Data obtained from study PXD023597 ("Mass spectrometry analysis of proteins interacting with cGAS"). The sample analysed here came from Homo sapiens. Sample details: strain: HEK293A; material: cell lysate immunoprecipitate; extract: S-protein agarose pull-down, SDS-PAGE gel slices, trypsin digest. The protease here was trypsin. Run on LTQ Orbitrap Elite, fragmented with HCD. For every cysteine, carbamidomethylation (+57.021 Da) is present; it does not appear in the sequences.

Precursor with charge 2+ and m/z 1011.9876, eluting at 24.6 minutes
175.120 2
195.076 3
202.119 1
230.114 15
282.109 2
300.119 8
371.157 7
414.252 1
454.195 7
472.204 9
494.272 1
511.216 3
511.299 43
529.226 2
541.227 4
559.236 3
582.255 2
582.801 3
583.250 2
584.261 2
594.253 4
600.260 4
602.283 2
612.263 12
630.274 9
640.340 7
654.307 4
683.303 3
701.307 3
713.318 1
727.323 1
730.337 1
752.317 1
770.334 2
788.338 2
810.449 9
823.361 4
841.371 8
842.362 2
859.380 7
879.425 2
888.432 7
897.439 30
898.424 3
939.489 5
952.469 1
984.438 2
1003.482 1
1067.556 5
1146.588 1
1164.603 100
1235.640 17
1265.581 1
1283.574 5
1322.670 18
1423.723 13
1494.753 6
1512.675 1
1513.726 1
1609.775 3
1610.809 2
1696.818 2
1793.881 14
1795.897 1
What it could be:
1. TQPSDATSAPGAEGLEPPAAR (prob. 0.99)
Mods: none
Elemental formula: C84H135N25O33
Calculated monoisotopic mass: 2021.9654 Da
Matched intensity: 83%
From protein: Cyclic GMP-AMP synthase (CGAS, Q8N884)
Protein's organism: Homo sapiens
Order not shown by the fragments: T1-Q2, G11-A12, G14-L15, P18-A20
Identified fragments:
175.120 2 y1+
195.076 3 ?
202.119 1 a2+
230.114 15 b2+
282.109 2 internal PSD-H2O
300.119 8 internal PSD
371.157 7 internal PSDA
414.252 1 y4+
454.195 7 ?
472.204 9 internal PSDAT
494.272 1 y5-NH3+
511.216 3 b5-H2O+
511.299 43 y5+
529.226 2 b5+
541.227 4 ?
559.236 3 internal PSDATS
582.255 2 b6-H2O+
582.801 3 y12++
583.250 2 ?
584.261 2 ?
594.253 4 ?
600.260 4 b6+
602.283 2 ?
612.263 12 ?
630.274 9 ?
640.340 7 y6+
654.307 4 ?
683.303 3 b7-H2O+
701.307 3 b7+
713.318 1 ?
727.323 1 ?
730.337 1 ?
752.317 1 ?
770.334 2 b8-H2O+
788.338 2 b8+
810.449 9 y8+
823.361 4 ?
841.371 8 b9-H2O+
842.362 2 b9-NH3+
859.380 7 b9+
879.425 2 ?
888.432 7 y19-H2O++
897.439 30 y19++
898.424 3 ?
939.489 5 y9+
952.469 1 y20-H2O++
984.438 2 ?
1003.482 1 precursor-NH3++
1067.556 5 y11+
1146.588 1 y12-H2O+
1164.603 100 y12+
1235.640 17 y13+
1265.581 1 ?
1283.574 5 ?
1322.670 18 y14+
1423.723 13 y15+
1494.753 6 y16+
1512.675 1 b16+
1513.726 1 ?
1609.775 3 y17+
1610.809 2 ?
1696.818 2 y18+
1793.881 14 y19+
1795.897 1 ?